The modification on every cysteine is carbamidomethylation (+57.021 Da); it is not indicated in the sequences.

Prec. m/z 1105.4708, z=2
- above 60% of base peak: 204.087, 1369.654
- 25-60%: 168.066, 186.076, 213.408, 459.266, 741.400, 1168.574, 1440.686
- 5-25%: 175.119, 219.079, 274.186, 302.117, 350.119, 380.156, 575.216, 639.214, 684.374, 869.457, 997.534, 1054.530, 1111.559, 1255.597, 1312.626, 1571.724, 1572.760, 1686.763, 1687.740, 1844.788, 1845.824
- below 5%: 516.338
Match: M[+15.9949]AM[+15.9949]SADMAGGSGGGQQGPQGQVR
Estimated confidence: 98%
Lower-ranked matches: -
PTMs: oxidation on M1 and oxidation on M3 | Chemical formula: C84H140N30O34S3 | Theoretical neutral mass: 2208.9310 Da | Intensity explained: 57% | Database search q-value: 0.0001 | Protein match: Uncharacterized protein (DPMN_108715, A0A9D4K9F4) | Species: Dreissena polymorpha | Measured neutral mass: 2208.927 Da | Stretches of unproven order: M1-A2, M3-A5, P18-Q19, G20-Q21
Explained peaks: 1369.654 y15; 1440.686 y16; 741.400 y7; 459.266 y4; 1168.574 y12; 175.119 y1; 1686.763 y18; 1312.626 y14; 219.079 b2; 1255.597 y13; 1571.724 y17; 869.457 y8; 639.214 b6; 684.374 y6; 302.117 b3-64; 1054.530 y10; 1111.559 y11; 274.186 y2; 997.534 y9

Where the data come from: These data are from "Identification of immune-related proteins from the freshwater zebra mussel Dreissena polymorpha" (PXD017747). The analysed material came from Dreissena polymorpha. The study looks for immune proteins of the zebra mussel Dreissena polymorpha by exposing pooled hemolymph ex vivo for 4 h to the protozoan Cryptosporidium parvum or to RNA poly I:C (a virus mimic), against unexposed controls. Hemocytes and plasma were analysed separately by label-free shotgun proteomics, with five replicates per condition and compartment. The protein sample was treated with trypsin for digestion. Spectra were acquired on Q Exactive HF.